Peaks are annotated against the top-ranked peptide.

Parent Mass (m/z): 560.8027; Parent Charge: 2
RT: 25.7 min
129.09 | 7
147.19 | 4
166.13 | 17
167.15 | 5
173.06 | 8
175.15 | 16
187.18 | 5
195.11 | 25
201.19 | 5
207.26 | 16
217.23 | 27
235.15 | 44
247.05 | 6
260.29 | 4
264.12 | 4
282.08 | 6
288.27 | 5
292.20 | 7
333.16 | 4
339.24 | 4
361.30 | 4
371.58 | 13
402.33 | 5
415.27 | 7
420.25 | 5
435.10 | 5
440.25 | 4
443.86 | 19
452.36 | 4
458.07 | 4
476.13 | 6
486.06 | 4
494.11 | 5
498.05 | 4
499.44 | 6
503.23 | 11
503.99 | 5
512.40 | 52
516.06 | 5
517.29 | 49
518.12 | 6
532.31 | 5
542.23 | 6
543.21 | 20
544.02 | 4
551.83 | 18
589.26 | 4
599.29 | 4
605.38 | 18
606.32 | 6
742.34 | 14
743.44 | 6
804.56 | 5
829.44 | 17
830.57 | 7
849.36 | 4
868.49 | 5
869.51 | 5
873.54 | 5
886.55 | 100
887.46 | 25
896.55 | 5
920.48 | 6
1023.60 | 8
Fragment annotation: 175.15 y1, 288.27 y2, 605.38 y5, 742.34 y6, 829.44 y7, 415.27 y7++, 886.55 y8, 443.86 y8++, 1023.60 y9, 512.40 y9++, 235.15 b2, 292.20 b3, 868.49 y8-H2O, 869.51 y8-NH3, 217.23 b2-H2O, 361.30 b4-H2O, 207.26 a2, 264.12 a3, 551.83 prec-H2O++, 606.32 y5 iso1, 743.44 y6 iso1, 830.57 y7 iso1, 887.46 y8 iso1
Leading candidate: PHGSHGLFLR
Confidence: 0.90
Close rivals: FSGIALEDLR (0.05)
The fragments do not clearly separate these candidates.
Mods: none | Elemental formula: C51H77N17O12 | Monoisotopic mass: 1119.5938 Da | Precursor mass error: -2.6 ppm | Measured neutral mass: 1119.591 Da

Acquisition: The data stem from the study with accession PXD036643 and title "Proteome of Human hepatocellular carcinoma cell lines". The sample originates from Homo sapiens. Cleavage enzyme: trypsin. Measured on Q Exactive HF (HCD). Fragments were measured at unit resolution, so match them within 0.5 m/z.